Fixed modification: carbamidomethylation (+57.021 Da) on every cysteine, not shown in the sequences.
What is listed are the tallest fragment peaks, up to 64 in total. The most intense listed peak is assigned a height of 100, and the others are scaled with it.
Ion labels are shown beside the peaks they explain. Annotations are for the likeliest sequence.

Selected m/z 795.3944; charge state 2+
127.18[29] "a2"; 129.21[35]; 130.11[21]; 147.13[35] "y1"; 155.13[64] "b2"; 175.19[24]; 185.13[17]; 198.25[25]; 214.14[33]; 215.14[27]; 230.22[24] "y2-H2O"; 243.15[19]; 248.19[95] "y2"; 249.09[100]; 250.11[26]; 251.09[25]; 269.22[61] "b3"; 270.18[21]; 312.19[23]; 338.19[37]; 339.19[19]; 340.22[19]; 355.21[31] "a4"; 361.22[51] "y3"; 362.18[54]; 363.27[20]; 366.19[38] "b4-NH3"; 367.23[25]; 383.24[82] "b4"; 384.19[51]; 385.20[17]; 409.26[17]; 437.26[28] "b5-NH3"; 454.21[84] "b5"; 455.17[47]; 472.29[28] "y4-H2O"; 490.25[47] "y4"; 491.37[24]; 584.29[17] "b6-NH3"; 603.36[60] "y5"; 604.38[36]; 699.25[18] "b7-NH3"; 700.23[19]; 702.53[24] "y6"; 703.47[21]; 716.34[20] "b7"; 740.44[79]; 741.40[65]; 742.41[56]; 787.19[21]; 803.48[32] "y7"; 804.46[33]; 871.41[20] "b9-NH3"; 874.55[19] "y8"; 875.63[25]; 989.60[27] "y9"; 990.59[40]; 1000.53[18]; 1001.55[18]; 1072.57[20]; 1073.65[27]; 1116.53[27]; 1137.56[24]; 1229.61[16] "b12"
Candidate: [Delta:H(2)C(2)]-AGNNAM[Oxidation]DATVLEITK
Chance of being right: 80%
Next best: -
Observed mass: 1588.774 Da

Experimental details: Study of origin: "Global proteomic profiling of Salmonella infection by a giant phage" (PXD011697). Sample conditions: organism: Salmonella enterica serovar Typhimurium; material: cells; medium: M9CA medium with glucose. The enzyme used for digestion was trypsin. Acquired on Orbitrap Fusion Lumos. Fragment m/z values are accurate only to about 0.5.